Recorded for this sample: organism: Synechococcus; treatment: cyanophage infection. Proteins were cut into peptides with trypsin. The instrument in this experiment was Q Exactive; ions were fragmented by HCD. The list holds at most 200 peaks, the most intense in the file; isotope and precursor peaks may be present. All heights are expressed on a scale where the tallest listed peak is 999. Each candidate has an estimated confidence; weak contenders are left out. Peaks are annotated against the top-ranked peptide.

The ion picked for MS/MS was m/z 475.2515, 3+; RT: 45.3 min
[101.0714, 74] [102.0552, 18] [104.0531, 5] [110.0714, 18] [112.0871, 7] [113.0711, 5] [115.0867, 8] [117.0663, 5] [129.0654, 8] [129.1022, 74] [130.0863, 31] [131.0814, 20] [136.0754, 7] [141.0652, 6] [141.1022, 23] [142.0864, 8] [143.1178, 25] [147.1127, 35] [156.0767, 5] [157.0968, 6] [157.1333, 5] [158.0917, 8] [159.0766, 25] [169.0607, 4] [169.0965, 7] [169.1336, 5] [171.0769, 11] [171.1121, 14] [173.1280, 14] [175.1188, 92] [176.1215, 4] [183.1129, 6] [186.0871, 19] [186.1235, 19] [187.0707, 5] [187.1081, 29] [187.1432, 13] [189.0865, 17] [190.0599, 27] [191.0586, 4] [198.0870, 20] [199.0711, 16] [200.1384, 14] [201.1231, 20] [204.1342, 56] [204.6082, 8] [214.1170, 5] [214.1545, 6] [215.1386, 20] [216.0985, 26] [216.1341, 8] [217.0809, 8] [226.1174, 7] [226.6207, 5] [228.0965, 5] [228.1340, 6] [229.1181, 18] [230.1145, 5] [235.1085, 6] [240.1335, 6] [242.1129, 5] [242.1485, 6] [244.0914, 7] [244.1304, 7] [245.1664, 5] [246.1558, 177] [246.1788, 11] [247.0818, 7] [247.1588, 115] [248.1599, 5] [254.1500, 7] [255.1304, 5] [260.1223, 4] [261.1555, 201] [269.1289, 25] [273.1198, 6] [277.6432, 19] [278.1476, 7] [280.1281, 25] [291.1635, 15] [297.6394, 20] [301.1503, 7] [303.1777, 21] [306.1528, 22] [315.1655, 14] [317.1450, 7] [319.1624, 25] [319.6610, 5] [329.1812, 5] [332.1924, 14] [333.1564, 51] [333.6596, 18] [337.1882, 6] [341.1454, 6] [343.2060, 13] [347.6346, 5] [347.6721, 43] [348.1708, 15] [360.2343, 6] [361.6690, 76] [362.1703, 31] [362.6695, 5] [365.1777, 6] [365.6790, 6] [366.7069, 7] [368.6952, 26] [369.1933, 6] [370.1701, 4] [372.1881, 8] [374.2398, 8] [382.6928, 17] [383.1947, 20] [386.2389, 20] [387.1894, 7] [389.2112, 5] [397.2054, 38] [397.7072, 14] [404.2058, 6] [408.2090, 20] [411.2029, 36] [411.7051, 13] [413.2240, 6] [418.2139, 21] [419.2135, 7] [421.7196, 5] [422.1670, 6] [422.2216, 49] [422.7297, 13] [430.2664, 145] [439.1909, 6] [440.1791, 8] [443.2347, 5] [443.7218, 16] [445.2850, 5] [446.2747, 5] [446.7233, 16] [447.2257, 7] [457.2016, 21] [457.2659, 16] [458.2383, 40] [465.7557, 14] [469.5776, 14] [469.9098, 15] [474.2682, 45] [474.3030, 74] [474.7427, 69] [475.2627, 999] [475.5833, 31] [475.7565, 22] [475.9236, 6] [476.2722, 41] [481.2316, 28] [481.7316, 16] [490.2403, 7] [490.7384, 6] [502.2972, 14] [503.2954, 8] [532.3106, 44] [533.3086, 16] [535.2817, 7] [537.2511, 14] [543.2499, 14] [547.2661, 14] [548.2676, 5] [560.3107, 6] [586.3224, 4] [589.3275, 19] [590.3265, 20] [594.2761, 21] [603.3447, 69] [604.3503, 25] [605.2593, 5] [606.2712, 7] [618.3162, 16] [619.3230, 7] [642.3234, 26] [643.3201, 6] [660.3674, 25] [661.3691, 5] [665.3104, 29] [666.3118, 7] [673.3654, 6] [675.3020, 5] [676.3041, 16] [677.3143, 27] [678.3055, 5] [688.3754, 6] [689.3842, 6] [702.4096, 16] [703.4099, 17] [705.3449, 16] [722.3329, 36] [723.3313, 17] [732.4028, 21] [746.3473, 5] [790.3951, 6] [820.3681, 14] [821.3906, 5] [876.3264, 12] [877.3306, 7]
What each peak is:
| m/z | ion |
|---|---|
| 101.0714 | Imm-Q |
| 102.0552 | Imm-E |
| 110.0714 | Imm-H |
| 112.0871 | Imm-R-NH3 |
| 129.1022 | y1-H2O |
| 130.0863 | y1-NH3 |
| 147.1127 | y1 |
| 186.1235 | y2-H2O |
| 187.1081 | y2-NH3 |
| 204.1342 | y2 |
| 204.6082 | b3(2+) |
| 260.1223 | b4-H2O(2+) |
| 269.1289 | b4(2+) |
| 297.6394 | b5(2+) |
| 315.1655 | y3-NH3 |
| 329.1812 | int(SLQ) |
| 332.1924 | y3 |
| 361.6690 | b6(2+) |
| 362.1703 | b6(2+)+i |
| 362.6695 | b6(2+)+2i |
| 408.2090 | b3 |
| 411.2029 | b7(2+) |
| 411.7051 | b7(2+)+i |
| 446.7233 | b8(2+) |
| 447.2257 | b8(2+)+i |
| 469.5776 | p-NH3(3+) |
| 469.9098 | p-NH3(3+)+i |
| 481.2316 | b9-H2O(2+) |
| 481.7316 | b9-H2O(2+)+i |
| 490.2403 | b9(2+) |
| 490.7384 | b9(2+)+i |
| 532.3106 | y5 |
| 537.2511 | b4 |
| 586.3224 | y6-NH3 |
| 594.2761 | b5 |
| 603.3447 | y6 |
| 604.3503 | y6+i |
| 702.4096 | y7 |
| 722.3329 | b6 |
| 723.3313 | b6+i |
| 821.3906 | b7 |
Proposed peptide: GRH[Carbamidomethyl]EGQVASLQGK [toss-up] / [Carbamidomethyl]-GRHEGQVASLQGK [long shot]
Same sequence; the site is what is uncertain.